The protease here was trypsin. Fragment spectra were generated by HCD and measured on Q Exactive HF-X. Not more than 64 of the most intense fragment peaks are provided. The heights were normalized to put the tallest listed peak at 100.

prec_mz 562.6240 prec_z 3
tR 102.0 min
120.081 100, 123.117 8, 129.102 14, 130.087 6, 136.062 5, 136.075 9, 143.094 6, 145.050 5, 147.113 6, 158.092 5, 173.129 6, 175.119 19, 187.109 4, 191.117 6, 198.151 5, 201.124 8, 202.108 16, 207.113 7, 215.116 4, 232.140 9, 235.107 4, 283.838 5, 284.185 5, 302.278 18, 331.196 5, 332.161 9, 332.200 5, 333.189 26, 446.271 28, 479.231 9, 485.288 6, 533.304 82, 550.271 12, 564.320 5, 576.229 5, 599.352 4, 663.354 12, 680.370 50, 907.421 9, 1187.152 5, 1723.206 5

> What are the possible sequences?
AFLM(ox)AIEDVFSITGR (prob. 0.99)

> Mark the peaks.
175.12 is y1; 232.14 is y2; 333.19 is y3; 446.27 is y4; 533.30 is y5; 680.37 is y6; 332.20 is b3; 479.23 is b4; 550.27 is b5; 663.35 is b6; 907.42 is b8; 158.09 is y1-NH3; 215.12 is y2-NH3; 599.35 is b6-CH4SO; 191.12 is a2; 173.13 is SI-CO internal; 201.12 is SI internal; 207.11 is FS-CO internal; 235.11 is FS internal; 332.16 is LM(ox)A internal; 120.08 is immonium F

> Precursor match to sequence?
The calculated m/z equals 562.6238; accordingly, the error equals +0.4 ppm.

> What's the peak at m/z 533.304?
m/z 533.304 is labelled y5, which refers to the last 5 residues (SITGR), charge 1+.

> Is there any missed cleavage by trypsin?
Zero missed sites.

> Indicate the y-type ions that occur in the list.
y1, y2, y3, y4, y5 and y6.